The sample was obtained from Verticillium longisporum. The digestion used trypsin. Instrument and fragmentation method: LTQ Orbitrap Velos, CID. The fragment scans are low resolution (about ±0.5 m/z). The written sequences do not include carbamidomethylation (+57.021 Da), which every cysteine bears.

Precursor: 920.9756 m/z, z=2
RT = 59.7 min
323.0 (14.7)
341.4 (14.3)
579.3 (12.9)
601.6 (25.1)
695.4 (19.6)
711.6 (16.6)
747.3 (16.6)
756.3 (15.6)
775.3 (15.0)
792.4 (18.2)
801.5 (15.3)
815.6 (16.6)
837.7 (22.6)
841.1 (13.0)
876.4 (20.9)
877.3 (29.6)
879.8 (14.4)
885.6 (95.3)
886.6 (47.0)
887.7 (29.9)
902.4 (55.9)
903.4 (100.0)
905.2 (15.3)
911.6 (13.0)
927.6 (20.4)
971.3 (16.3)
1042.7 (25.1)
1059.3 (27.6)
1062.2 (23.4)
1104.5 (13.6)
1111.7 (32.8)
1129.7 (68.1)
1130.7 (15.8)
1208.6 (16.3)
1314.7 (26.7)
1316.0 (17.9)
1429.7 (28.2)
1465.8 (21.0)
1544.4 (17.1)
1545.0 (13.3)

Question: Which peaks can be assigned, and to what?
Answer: 815.6 [y(7)], 1042.7 [y(10)], 1129.7 [y(11)], 1314.7 [y(13)], 1429.7 [y(14)], 1545.0 [y(15)], 885.6 [y(18)^2], 341.4 [y(3)-H2O], 695.4 [b(8)-NH3], 1465.8 [b(16)-NH3], 1130.7 [y(11) iso1]

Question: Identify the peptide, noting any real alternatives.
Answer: {"APGADDNASGVATILEALR": 0.99}